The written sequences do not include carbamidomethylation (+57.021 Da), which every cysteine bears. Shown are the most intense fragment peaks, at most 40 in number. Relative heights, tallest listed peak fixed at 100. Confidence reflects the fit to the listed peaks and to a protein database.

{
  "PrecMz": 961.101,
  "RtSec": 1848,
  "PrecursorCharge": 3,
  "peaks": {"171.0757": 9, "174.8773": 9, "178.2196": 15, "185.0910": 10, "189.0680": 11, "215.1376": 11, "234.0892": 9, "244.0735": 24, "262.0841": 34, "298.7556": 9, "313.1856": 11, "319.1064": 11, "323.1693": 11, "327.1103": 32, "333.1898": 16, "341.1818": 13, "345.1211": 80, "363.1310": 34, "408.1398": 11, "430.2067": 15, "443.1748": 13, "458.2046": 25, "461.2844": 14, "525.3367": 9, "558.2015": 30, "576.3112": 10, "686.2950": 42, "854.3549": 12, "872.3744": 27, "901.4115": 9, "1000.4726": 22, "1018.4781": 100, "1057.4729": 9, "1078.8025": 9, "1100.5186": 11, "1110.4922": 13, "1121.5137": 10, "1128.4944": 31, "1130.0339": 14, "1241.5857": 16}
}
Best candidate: CTTIM(ox)PGSVTSNFNSHIPSEEDKWK
How sure: 90%
Other candidates: -
Formula: C123H189N33O43S2; Calculated monoisotopic mass: 2880.3058 Da; Share of listed intensity explained: 65%; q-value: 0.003; Protein match: Short-chain dehydrogenase/reductase SDR (Fjoh_3826, A5FD86); Residues: 177-201
Ion assignments:
1018.4781: y8
345.1211: b3-18
686.2950: internal PSEEDK
262.0841: b2
363.1310: b3
558.2015: internal PSEED
458.2046: b4-18
244.0735: b2-18
1000.4726: y8-18
333.1898: y2
430.2067: internal DKW
461.2844: y3
1130.0339: y20^2
443.1748: internal PSEE
341.1818: internal PGSV
215.1376: internal TI
1121.5137: y20-17^2
185.0910: internal PS
576.3112: y4
234.0892: a2

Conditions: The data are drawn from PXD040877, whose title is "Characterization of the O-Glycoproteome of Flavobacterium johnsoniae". Species sampled: Flavobacterium johnsoniae UW101. The sample: strain: UW101; material: soluble fraction; extract: SDS-PAGE gel bands, trypsin digest. The protease here was trypsin. Recorded on Orbitrap Fusion Lumos.